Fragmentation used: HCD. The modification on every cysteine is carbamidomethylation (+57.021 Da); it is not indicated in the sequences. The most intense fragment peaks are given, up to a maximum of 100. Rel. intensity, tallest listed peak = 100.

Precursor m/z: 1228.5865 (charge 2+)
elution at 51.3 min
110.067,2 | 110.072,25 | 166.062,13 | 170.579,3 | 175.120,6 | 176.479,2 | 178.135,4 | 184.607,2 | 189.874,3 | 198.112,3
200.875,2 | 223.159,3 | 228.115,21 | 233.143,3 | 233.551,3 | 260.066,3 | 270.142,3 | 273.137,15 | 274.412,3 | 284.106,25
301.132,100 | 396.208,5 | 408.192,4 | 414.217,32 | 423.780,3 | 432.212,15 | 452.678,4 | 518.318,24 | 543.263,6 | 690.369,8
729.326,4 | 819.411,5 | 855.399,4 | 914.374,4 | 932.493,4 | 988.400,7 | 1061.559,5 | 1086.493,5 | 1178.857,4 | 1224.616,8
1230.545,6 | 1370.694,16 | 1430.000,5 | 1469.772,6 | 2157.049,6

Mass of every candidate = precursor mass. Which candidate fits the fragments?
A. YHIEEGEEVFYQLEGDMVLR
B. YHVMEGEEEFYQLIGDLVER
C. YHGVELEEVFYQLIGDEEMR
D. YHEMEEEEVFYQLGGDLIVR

Answer: A

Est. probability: 99%
Fragment annotation:
301.132	b2
414.217	b3
110.072	immonium H
518.318	y4
1370.694	y11
273.137	a2
690.369	y6
1469.772	y12
543.263	b4
175.120	y1
396.208	b3-H2O
819.411	y7
1086.493	b9
932.493	y8
729.326	b6